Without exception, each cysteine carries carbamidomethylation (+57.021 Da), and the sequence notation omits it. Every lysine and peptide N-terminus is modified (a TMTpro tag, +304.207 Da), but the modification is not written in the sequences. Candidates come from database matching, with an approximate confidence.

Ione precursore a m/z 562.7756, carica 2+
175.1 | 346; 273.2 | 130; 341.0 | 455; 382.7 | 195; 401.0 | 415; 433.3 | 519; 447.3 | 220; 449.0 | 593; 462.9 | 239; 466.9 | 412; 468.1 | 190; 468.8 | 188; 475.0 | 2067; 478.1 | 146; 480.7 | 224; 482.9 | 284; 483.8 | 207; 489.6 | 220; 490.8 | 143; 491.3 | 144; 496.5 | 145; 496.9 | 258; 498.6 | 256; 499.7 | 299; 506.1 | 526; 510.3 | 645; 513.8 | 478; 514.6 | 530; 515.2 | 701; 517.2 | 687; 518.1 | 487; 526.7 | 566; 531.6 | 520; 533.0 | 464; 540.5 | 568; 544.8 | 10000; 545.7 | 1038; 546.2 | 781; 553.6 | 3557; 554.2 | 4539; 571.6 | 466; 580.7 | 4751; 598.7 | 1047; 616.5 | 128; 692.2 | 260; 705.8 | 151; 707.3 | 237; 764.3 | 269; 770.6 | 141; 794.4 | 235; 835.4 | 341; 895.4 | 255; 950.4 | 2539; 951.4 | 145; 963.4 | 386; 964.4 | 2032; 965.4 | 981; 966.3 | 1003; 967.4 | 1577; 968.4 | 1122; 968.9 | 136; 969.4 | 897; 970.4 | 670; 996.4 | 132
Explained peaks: y1 at 175.1, y6 at 692.2, b1 at 433.3, b3 at 707.3, b4 at 764.3, b5 at 835.4, b6 at 950.4, y5-NH3 at 515.2, precursor-H2O²⁺ at 553.6, b6 M+1 at 951.4
Top candidate: QCNGADR (very likely, 90%)
Mods: only the fixed ones
Molecular formula: C37[13C]7H74N14[15N]2O16S
Intensity explained: 16%
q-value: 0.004
Source protein: D-3-phosphoglycerate dehydrogenase (KY5_5674, A0A291QGG2)
Residues: 33-39

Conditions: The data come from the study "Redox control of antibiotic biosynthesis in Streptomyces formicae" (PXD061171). Sample from Streptomyces formicae. Sample conditions: material: whole-cell biomass; medium: SFM agar; time: 5 days growth. The protein sample was treated with trypsin for digestion. The spectra come from Orbitrap Eclipse, and fragmentation was by CID. Fragments were measured at unit resolution, so match them within 0.5 m/z.